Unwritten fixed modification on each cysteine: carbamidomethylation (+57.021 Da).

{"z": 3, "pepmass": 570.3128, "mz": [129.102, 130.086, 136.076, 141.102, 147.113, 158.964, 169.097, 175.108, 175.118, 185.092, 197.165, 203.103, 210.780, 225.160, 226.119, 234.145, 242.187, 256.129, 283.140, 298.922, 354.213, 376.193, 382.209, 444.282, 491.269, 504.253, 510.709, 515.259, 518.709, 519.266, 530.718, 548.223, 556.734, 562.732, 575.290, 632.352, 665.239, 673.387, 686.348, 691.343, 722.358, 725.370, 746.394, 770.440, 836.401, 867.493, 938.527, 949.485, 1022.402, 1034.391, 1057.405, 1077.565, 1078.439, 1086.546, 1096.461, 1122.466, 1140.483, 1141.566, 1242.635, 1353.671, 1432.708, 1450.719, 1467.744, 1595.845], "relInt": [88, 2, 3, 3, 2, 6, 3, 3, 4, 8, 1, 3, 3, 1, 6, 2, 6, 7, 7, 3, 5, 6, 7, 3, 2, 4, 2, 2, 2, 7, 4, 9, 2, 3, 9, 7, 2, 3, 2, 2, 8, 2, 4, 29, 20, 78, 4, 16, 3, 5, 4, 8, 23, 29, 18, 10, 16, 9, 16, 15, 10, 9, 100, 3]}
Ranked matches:
  IKPQGVHLNFAQGGSR [near certain]
Formula: C75H121N25O21 | Precursor error: -0.2 ppm | Matched intensity: 41% | Bond coverage: 11 of 15 | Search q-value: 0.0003 | From protein: Putative FeS cluster assembly protein sufD (sufD, A0A060HQN8) | Location: 55-70 | Protein's organism: Nitrososphaera viennensis | Residues whose order the peaks leave open: P3-Q4, G5-V6, G13-S15
Ion assignments: 1467.74: y14; 1086.55: y10; 836.40: y8; 1242.64: y12; 949.49: y9; 1353.67: y13-NH3; 1450.72: y14-NH3; 575.29: y6; 722.36: y7; 519.27: internal PQGVH; 632.35: internal PQGVHL; 283.14: internal PQG; 382.21: internal PQGV; 242.19: b2; 376.19: y4; 354.21: internal KPQ; 175.12: y1; 504.25: y5; 1595.85: y15; 725.37: y14-H2O++; 225.16: b2-NH3

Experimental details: Sampled organism(s): Nitrososphaera viennensis EN76. Recorded for this sample: strain: EN76; material: membrane fraction; medium: freshwater medium with ammonium chloride and pyruvate; setting: continuous bioreactor culture; extract: n-dodecyl-beta-D-maltoside solubilised membrane proteins, gel bands. Proteolysis was carried out with trypsin. Run on Q Exactive HF. The software merged each recognised isotope cluster into one peak at charge 1.